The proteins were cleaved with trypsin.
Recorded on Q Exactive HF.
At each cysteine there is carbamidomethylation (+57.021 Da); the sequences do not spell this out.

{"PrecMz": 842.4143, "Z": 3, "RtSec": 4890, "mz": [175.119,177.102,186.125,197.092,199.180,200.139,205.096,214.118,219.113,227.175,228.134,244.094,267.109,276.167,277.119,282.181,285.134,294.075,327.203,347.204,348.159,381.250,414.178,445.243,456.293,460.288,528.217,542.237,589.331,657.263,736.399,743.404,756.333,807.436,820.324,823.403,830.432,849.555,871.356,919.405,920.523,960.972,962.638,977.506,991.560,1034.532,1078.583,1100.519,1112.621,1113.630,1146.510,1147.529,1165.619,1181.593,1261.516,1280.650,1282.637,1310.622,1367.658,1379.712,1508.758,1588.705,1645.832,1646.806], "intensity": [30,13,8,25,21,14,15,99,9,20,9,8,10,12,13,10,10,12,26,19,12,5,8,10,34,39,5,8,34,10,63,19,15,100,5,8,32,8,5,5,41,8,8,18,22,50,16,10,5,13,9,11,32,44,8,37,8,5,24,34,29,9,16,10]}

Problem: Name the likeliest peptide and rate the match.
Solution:
- VNLYDGAFHEVDSSAIAFEIATR (very high, 99%)

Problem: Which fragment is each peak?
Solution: 175.119 y1, 276.167 y2, 347.204 y3, 460.288 y4, 589.331 y5, 736.399 y6, 807.436 y7, 920.523 y8, 991.560 y9, 1078.583 y10, 1165.619 y11, 1280.650 y12, 1379.712 y13, 1508.758 y14, 1645.832 y15, 823.403 y15(2+), 960.972 y18(2+), 214.118 b2, 327.203 b3, 1146.510 b10, 197.092 b2-NH3, 1588.705 b15-NH3, 186.125 a2, 200.139 internal-NL-CO, 219.113 internal-AF, 228.134 internal-NL, 244.094 internal-DGA, 267.109 internal-HE, 277.119 internal-FE, 285.134 internal-FH, 414.178 internal-FHE